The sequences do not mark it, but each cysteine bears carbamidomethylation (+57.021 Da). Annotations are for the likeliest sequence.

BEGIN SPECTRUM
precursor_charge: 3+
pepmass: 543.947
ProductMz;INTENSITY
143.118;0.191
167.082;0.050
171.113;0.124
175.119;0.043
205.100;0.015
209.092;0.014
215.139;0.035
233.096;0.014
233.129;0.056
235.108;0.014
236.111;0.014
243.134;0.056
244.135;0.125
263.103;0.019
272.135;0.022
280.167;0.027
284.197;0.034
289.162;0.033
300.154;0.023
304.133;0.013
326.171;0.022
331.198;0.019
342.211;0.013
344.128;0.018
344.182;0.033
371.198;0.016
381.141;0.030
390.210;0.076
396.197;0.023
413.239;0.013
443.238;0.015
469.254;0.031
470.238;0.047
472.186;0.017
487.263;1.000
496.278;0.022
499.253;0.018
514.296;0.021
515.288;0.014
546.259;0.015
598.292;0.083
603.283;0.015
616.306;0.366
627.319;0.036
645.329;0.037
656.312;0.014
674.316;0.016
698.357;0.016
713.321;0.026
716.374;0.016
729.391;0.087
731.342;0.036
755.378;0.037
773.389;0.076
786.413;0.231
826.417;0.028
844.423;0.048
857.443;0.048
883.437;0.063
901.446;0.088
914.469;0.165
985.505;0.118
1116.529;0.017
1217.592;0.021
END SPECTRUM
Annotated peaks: 143.118 -> a2, 171.113 -> b2, 175.119 -> y1, 205.100 -> TM-28 internal, 215.139 -> LE-28 internal, 233.096 -> TM internal, 243.134 -> LE internal, 244.135 -> y4^2+, 272.135 -> y2-17, 284.197 -> b3, 289.162 -> y2, 300.154 -> GLE internal, 304.133 -> TMA internal, 326.171 -> LET-18 internal, 344.182 -> LET internal, 390.210 -> y3, 413.239 -> b4, 469.254 -> y4-18, 470.238 -> y4-17, 487.263 -> y4, 496.278 -> b5-18, 598.292 -> y5-18, 616.306 -> y5, 627.319 -> b6-18, 645.329 -> b6, 698.357 -> b7-18, 729.391 -> y6, 755.378 -> b8-18, 773.389 -> b8, 786.413 -> y7, 826.417 -> b9-18, 844.423 -> b9, 857.443 -> y8, 883.437 -> b10-18, 901.446 -> b10, 914.469 -> y9, 985.505 -> y10, 1217.592 -> y12
Matches:
* AVLETMAGAGLEPTNR - very strong, 99%
Modified residues: none | Formula: C68H116N20O24S | Calculated mass: 1628.8192 Da | Share of listed intensity explained: 86% | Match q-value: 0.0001 | Protein: Leucine-rich PPR motif-containing protein, mitochondrial (LOC113497831, A0A7E5VYJ3) | Position in protein: 229-244 | Taxon: Trichoplusia ni

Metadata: Organisms in this study: Spodoptera frugiperda and Trichoplusia ni. Sample conditions: strain: High Five; material: cells; extract: tryptic peptides, high pH reversed-phase prefractionated; method: MaxQuant Andromeda peak list, HCD FTMS. Protein digestion was performed with trypsin. Processing: isotope clusters collapsed and converted to charge 1; other peaks left as measured.